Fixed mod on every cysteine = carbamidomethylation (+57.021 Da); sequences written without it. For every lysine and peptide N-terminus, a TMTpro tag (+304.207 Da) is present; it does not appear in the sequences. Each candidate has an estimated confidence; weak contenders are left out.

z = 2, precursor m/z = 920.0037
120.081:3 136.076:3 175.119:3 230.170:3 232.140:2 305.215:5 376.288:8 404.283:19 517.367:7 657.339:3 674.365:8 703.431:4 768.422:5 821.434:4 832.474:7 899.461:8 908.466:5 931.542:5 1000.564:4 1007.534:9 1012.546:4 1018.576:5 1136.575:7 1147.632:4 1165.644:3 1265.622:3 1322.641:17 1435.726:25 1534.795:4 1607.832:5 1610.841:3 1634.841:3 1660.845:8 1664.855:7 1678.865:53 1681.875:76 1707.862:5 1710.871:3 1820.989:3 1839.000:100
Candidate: VLGEEVSFPLTMGR
Confidence: 0.99
PTMs: only the fixed ones
Precursor mass error: -0.2 ppm
Cleavages seen: 10 of 13
From protein: cGMP-dependent 3',5'-cyclic phosphodiesterase (Pde2a, Q01062)
Organism: Rattus norvegicus
Order not fixed by the main ion series: P9-M12
Fragment ions:
* 1839.000 = parent
* 1435.726 = y13
* 404.283 = b1
* 1322.641 = y12
* 1007.534 = y9
* 376.288 = a1
* 674.365 = y6
* 1136.575 = y10
* 832.474 = b5
* 517.367 = b2
* 908.466 = y8
* 305.215 = cleaved tag
* 1018.576 = b7
* 931.542 = b6
* 1147.632 = b8-H2O
* 1000.564 = b7-H2O
* 703.431 = b4
* 821.434 = y7
* 1165.644 = b8
* 175.119 = y1
* 120.081 = immonium F
* 657.339 = y6-NH3
* 1265.622 = y11
* 232.140 = y2

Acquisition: The sample material stems from Rattus norvegicus. Recorded for this sample: material: hippocampus; time: aged (70 weeks old at start); tmt mix: ethanol gavage and water gavage rats; fraction: 7. Enzyme: trypsin. The instrument used was Q Exactive HF.